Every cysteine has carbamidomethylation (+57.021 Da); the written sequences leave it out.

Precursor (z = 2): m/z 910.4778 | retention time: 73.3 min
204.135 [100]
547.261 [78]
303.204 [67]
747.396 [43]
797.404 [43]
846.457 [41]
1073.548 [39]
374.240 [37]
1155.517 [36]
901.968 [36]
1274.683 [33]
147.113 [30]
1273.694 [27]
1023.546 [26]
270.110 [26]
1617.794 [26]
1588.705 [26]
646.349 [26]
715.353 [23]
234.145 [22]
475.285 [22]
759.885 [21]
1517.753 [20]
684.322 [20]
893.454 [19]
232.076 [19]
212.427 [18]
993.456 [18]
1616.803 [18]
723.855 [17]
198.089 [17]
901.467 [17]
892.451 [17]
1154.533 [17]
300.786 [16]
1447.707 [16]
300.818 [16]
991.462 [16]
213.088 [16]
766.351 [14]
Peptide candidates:
1) QRFDHILYTGNTAVGK: 0.99
Modifications: none
Elemental formula: C81H126N24O24
Mass error: +1.8 ppm
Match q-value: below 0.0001
From protein: Aldehyde dehydrogenase family 3 member A2 (Aldh3a2, P30839)
Protein positions: 176-191
Species: Rattus norvegicus
Observed mass: 1818.941 Da
Residues the ladder does not order: R2-D4, L7-Y8, G10-N11
What each peak is:
ion	m/z
y1+	147.113
y2+	204.135
y3+	303.204
y4+	374.240
y5+	475.285
y7+	646.349
y8+	747.396
y10+	1023.546
y12+	1273.694
y15++	846.457
b4+	547.261
b5+	684.322
b6+	797.404
b8+	1073.548
b12++	723.855
b13+	1517.753
b14+	1616.803
y9-H2O+	892.451
y14-NH3++	759.885
b7-NH3+	893.454
b12-NH3++	715.353
parent-H2O++	901.467
parent-NH3++	901.968
b14+ isotope	1617.794

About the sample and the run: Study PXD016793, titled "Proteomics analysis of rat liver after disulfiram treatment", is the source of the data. Sample organism: Rattus norvegicus. The sample: strain: Sprague-Dawley; material: liver; treatment: none (standard diet alone); dose: 0 mg/kg body weight; medium: standard diet; time: 12 weeks. Digested with trypsin. Fragmentation by HCD; spectra measured on Q Exactive.